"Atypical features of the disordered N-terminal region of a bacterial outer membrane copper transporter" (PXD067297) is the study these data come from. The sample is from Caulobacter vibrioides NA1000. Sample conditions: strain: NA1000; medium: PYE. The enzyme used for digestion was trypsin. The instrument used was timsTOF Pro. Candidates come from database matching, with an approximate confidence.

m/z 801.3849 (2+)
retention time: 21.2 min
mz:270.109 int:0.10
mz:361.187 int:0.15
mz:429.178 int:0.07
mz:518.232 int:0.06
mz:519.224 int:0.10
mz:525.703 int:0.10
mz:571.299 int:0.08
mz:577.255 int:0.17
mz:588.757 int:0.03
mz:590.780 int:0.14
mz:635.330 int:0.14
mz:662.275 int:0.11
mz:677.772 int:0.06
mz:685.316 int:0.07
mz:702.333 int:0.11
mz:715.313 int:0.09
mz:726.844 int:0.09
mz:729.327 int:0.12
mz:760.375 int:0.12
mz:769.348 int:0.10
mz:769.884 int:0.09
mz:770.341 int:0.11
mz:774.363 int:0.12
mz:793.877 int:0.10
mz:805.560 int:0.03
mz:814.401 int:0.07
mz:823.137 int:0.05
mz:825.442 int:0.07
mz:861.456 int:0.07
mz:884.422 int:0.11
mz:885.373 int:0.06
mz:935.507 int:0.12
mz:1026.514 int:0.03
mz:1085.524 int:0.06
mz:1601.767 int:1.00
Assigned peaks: 361.187 y3, 577.255 y5, 884.422 y8, 518.232 b5, 270.109 b3-CH4SO, 429.178 b4-H2O, 1601.767 precursor
Best match: EM(+15.99)GIATVAVHSEADR
Confidence in the match: highly likely
Not ruled out: n/a
Modifications: oxidation on M2; Chemical formula: C65H108N20O25S; Error: +2.3 ppm; Explained intensity: 40%; Bond coverage: 4 of 14; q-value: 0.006; Protein match: Biotin carboxylase (CCNA_01961, A0A0H3CAS3); Location: 23-37; Neutral mass: 1600.755 Da